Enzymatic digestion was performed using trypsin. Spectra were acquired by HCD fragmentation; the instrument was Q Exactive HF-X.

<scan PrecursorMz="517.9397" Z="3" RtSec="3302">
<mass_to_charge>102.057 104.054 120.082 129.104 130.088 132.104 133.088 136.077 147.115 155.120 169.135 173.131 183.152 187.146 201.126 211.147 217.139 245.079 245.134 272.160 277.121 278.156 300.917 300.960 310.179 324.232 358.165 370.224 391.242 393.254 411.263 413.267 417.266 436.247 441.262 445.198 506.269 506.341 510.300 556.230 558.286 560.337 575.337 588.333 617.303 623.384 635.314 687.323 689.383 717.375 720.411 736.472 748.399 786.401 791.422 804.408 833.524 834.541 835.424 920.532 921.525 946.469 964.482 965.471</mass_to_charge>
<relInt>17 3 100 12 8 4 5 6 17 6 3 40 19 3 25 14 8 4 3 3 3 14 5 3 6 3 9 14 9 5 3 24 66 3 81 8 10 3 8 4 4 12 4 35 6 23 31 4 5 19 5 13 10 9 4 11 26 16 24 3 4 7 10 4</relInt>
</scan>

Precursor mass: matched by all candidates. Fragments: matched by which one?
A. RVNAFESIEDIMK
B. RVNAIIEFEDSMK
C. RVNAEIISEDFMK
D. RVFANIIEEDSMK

A, sequence RVNAFESIEDIMK.

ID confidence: 99%
Matched peaks: 120.082: F immonium, 441.262: b4, 588.333: b5, 635.314: y5, 413.267: a4, 717.375: b6, 102.057: E immonium, 147.115: y1, 278.156: y2, 370.224: b3, 560.337: a5, 129.104: y1-H2O, 804.408: b7, 964.482: y8, 748.399: y6, 506.269: y4, 786.401: b7-H2O, 358.165: internal-IED, 391.242: y3, 445.198: internal-SIED, 130.088: y1-NH3, 217.139: internal-IM-CO, 946.469: y8-H2O, 617.303: y5-H2O, 689.383: a6, 245.079: internal-ED, 245.134: internal-IM, 104.054: M immonium, 277.121: internal-FE
Further peaks fit a co-eluting peptide: LSPLLSIYK (2+, m/z 517.32): 201.126: b2, 310.179: y2, 411.263: b4, 510.300: y4, 623.384: y5, 736.472: y6, 833.524: y7